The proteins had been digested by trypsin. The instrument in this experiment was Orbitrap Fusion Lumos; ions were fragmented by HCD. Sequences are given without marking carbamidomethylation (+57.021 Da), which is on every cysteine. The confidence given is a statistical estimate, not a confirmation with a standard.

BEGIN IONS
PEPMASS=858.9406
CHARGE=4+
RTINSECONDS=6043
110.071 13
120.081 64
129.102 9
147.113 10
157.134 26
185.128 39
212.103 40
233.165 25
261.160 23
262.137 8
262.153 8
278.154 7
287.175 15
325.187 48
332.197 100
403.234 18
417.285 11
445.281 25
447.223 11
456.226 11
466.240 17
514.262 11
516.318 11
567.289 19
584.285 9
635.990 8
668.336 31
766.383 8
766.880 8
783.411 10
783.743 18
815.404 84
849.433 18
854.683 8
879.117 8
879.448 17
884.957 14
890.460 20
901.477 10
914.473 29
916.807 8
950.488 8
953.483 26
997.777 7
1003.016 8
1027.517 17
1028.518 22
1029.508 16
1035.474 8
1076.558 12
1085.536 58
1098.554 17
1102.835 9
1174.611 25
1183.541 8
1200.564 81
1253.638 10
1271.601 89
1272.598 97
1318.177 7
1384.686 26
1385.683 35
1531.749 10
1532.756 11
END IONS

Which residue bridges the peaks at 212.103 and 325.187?
The spacing of 113.084 matches leucine or isoleucine (L/I), whose residue mass is 113.084.

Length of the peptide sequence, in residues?
Residues: 33.

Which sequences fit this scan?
{"PNLMQTLEGTPVFVHAGPFANIAHGNSSVLADK": "almost certain, 99%"}

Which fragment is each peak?
120.081 (imm F); 1085.536 (b10); 325.187 (b3); 212.103 (b2); 953.483 (y19 2+); 1174.611 (y23 2+); 1028.518 (y10 isotope); 890.460 (y9); 783.743 (y23 3+ isotope); 849.433 (y17 2+); 1027.517 (y10); 879.448 (y26 3+ isotope); 1098.554 (y11); 466.240 (y14 3+); 884.957 (y18 2+); 110.071 (imm H); 1076.558 (y21 2+); 514.262 (y10 2+); 456.226 (b4); 147.113 (y1); 1253.638 (y25 2+); 783.411 (y23 3+); 584.285 (b5); 129.102 (y1-H2O); 950.488 (y28 3+); 854.683 (precursor-NH3 4+); 1003.016 (y20 2+); 262.137 (y2); 879.117 (y26 3+); 635.990 (y19 3+); 916.807 (y27 3+); 1318.177 (y26 2+)